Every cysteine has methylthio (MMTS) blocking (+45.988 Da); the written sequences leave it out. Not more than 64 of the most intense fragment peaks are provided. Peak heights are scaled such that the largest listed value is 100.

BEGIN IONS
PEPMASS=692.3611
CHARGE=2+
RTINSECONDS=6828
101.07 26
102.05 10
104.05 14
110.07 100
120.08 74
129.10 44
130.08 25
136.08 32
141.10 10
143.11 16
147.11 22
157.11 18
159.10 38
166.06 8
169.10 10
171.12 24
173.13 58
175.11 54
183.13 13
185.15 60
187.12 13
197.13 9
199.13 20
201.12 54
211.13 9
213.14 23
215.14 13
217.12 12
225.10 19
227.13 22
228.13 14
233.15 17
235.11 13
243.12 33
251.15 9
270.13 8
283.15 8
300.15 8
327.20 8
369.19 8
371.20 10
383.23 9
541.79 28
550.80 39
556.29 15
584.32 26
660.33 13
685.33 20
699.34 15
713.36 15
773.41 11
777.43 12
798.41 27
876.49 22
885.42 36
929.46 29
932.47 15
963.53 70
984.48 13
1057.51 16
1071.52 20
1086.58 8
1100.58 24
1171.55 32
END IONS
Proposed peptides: {"VINQMLEFAYR": 0.99}
Modified residues: none
Formula: C63H98N16O17S
Error: +4.3 ppm
Intensity explained: 21%
Bonds covered: 6 of 10
From protein: TATA-box binding protein associated factor 9 (TAF9, A0A8V0ZAG4)
Measured neutral mass: 1382.708 Da
What each peak is: 101.07 imm(Q) | 104.05 imm(M) | 120.08 imm(F) | 136.08 imm(Y) | 157.11 y1-H2O | 327.20 b3 | 556.29 y4 | 685.33 y5 | 798.41 y6 | 929.46 y7 | 1057.51 y8 | 1171.55 y9

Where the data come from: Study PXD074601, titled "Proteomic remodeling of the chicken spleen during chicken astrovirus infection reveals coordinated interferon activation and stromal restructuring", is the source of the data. The sample was obtained from Gallus gallus. Sample details: strain: specific-pathogen-free White Leghorn; material: spleen; time: 4 days post-infection. Protease used: trypsin. Mass spectrometer used: Q Exactive.